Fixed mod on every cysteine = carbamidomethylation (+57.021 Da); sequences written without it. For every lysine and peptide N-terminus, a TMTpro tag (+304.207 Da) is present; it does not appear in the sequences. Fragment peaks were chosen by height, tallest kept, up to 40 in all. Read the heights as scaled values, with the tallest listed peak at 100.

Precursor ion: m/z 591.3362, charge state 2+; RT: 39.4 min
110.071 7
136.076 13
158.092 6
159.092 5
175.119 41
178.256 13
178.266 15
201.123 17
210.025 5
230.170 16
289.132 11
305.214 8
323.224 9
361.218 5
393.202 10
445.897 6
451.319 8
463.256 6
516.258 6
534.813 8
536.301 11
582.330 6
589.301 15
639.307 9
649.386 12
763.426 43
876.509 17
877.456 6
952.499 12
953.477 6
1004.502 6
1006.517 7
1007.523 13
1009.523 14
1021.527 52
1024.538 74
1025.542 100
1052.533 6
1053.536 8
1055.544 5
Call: GSSLNIMR (prob. 0.99)
Modified residues: only the fixed ones
Monoisotopic mass: 1180.6559 Da
Precursor mass error: +1.7 ppm
Explained intensity: 25%
Bonds covered: 5 of 7
From protein: Ketosamine-3-kinase (Fn3krp, Q8K274)
Protein positions: 298-305
Protein's organism: Mus musculus
Precursor neutral mass: 1180.658 Da
Order not shown by the fragments: G1-S3
Labelled peaks:
* 158.092 = y1-NH3+
* 175.119 = y1+
* 289.132 = y2-NH3+
* 305.214 = tag ion
* 516.258 = y4-NH3+
* 536.301 = b3+
* 582.330 = prec-H2O++
* 649.386 = b4+
* 763.426 = b5+
* 876.509 = b6+

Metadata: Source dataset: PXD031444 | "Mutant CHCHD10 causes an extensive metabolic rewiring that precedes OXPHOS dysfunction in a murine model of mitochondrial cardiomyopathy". Sample from Mus musculus. Sample details: material: heart. Enzyme: trypsin. Spectra from Orbitrap Fusion Lumos, fragmentation method HCD.